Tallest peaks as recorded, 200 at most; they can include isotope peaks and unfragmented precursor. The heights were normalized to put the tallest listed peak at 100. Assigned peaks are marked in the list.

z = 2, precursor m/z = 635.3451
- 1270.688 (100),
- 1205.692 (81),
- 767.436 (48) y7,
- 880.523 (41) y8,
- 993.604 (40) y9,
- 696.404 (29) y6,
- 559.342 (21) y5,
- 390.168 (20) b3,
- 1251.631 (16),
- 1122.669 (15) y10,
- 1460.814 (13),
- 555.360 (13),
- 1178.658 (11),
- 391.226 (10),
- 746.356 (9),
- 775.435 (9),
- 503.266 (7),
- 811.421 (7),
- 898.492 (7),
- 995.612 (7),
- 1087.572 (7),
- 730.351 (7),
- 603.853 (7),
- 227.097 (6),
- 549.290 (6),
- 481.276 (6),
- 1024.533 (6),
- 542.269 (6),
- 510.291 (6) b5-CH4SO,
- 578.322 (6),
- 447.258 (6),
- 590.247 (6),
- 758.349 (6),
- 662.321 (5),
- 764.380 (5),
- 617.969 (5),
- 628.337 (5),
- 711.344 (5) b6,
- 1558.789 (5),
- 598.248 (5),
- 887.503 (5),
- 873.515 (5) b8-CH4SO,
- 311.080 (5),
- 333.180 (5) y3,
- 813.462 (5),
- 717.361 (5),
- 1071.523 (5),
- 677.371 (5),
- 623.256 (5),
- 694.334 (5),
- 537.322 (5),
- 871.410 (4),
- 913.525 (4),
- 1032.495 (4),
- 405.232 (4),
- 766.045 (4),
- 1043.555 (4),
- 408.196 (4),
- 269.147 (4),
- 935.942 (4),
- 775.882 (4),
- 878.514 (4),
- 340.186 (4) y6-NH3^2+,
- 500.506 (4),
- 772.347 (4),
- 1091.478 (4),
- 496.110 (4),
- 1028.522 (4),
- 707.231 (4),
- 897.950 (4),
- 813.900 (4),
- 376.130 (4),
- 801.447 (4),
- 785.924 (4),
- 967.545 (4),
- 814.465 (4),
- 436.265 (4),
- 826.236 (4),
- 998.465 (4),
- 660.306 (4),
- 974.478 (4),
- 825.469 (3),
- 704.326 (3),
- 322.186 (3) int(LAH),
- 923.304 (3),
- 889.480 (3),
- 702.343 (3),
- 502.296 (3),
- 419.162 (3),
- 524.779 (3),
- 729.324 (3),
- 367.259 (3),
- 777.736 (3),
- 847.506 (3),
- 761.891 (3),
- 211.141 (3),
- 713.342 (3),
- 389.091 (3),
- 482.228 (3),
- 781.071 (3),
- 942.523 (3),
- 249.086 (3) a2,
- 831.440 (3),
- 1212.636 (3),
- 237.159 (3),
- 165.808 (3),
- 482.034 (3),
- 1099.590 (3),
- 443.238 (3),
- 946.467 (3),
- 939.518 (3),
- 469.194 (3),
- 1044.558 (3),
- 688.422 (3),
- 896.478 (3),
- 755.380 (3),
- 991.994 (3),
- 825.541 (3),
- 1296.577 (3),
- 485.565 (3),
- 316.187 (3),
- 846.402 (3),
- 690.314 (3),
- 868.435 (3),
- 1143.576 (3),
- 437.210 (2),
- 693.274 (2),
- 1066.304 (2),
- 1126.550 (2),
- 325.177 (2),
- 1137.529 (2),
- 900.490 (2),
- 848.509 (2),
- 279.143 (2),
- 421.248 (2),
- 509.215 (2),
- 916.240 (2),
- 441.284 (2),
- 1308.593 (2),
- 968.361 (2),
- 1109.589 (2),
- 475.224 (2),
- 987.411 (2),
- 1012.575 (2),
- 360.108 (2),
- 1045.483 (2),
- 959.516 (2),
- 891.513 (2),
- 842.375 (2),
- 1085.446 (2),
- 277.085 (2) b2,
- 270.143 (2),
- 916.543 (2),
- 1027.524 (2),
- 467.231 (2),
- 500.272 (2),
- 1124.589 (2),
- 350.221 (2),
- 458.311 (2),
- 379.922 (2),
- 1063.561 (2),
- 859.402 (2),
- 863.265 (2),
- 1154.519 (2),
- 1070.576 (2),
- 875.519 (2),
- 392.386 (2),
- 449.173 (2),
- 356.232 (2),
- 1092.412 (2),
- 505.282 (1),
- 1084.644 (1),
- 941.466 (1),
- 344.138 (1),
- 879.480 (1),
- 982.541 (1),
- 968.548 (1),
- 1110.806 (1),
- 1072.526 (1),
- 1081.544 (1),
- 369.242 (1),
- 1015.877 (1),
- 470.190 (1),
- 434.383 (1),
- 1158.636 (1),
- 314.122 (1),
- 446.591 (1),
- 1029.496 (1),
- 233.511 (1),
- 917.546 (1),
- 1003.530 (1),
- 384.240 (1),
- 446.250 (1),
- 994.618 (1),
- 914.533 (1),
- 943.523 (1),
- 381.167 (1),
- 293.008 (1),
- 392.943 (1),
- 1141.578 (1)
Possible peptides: {"M(+15.99)ELLAHLLGEK": "99%"}
PTMs: oxidation on M1
Molecular formula: C56H96N14O17S
Monoisotopic mass: 1268.6799 Da
Precursor mass error: -3.3 ppm
Matched intensity: 24%
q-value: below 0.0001
Protein match: Glutathione S-transferase kappa 1 (GSTK1, Q9Y2Q3)
Residues: 203-213
Species: Homo sapiens
Measured neutral mass: 1268.676 Da
Residues whose order the peaks leave open: G9-K11

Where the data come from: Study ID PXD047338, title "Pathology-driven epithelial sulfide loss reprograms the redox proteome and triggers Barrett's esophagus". Taxonomy: Homo sapiens. The sample: material: esophageal biopsy. The proteins were cleaved with trypsin. The experiment used timsTOF Pro 2 as its mass spectrometer.